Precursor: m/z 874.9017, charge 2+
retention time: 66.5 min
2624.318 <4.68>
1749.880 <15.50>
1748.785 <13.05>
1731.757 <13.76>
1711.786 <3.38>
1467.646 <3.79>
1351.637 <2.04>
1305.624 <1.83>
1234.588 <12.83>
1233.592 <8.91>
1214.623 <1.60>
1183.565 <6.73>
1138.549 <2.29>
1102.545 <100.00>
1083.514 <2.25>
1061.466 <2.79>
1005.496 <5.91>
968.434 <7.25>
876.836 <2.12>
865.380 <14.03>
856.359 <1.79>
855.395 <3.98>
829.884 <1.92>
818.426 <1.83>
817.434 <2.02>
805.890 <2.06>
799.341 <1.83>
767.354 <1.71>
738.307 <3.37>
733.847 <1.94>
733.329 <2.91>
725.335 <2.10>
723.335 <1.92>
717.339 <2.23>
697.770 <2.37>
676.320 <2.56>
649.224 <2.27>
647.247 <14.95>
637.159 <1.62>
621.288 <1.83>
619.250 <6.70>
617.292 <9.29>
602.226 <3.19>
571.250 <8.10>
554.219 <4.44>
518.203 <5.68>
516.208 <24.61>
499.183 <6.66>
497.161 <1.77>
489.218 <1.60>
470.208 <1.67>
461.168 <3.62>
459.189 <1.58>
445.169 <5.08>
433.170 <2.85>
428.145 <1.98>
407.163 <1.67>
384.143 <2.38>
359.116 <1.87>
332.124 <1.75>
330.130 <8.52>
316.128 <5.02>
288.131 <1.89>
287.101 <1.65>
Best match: WEEAMPMGGNC(cam)VLVR - good
PTMs: carbamidomethylation on C11
Theoretical neutral mass: 1747.7844 Da
Error: +2.5 ppm
Explained intensity: 57%
Backbone bonds with an ion: 6 of 14
Stretches of unproven order: W1-E2, M7-G8, G9-R15
Fragment matches:
288.131	a2
316.128	b2
330.130	EEA internal
332.124	EAM internal
445.169	b3
461.168	EEAM internal
516.208	b4
617.292	y11²⁺
619.250	a5
647.247	b5
717.339	y13²⁺
817.434	y7
1005.496	y9
1102.545	y10
1233.592	y11
1234.588	y11+i
1748.785	prec

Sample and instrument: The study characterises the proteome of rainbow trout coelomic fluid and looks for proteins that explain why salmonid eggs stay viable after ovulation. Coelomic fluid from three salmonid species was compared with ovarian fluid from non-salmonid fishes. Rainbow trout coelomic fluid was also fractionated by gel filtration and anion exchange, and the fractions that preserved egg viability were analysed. Protein digestion was performed with trypsin. Spectrometer: timsTOF Pro.